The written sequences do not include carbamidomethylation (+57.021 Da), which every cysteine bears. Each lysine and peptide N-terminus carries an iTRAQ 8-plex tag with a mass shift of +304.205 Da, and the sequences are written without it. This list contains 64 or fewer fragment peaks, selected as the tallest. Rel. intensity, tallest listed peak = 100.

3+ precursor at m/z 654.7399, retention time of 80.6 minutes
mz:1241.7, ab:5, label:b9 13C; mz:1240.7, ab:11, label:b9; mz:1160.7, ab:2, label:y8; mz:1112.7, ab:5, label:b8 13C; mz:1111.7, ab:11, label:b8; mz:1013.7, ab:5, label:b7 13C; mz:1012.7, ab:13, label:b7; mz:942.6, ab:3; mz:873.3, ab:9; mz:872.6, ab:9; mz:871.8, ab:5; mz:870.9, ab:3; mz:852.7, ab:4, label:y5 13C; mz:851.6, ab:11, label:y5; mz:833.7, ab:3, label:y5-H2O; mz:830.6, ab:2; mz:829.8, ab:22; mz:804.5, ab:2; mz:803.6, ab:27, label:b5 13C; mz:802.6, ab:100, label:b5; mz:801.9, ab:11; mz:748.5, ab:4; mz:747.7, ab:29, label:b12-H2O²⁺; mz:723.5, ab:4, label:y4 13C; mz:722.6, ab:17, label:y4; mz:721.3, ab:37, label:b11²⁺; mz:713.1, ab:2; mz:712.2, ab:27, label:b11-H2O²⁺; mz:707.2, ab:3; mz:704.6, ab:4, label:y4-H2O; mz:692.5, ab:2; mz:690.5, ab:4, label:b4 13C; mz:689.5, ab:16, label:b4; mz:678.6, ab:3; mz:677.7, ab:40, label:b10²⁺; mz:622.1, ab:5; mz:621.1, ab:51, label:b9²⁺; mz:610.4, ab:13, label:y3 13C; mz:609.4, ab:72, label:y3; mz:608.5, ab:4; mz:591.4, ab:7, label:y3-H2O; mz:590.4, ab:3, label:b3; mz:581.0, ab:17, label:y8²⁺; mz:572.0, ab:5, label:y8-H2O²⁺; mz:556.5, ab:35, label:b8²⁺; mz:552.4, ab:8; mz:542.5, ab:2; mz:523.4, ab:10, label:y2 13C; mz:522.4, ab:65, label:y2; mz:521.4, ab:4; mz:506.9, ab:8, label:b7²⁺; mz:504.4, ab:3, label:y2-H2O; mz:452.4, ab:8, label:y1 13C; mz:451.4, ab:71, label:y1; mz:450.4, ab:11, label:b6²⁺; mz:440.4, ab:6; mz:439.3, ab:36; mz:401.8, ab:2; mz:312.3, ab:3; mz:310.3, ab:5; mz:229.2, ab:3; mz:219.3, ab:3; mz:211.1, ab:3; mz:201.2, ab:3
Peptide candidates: {"DGLVIPLVELSAK": "99%"}
Modified residues: only the fixed ones; Monoisotopic mass: 1961.2022 Da; Precursor mass error: -2.2 ppm; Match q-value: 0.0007; Observed mass: 1961.198 Da

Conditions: Sample from Rattus rattus. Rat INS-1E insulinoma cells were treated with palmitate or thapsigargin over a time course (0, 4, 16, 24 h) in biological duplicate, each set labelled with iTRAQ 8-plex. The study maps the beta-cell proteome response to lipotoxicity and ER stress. Recorded for this sample: material: INS-1E insulinoma cells; strain: INS-1E. The digest was prepared with trypsin. Instrument: LTQ Orbitrap Velos (fragmentation by CID). Fragment tolerance: 0.5 m/z.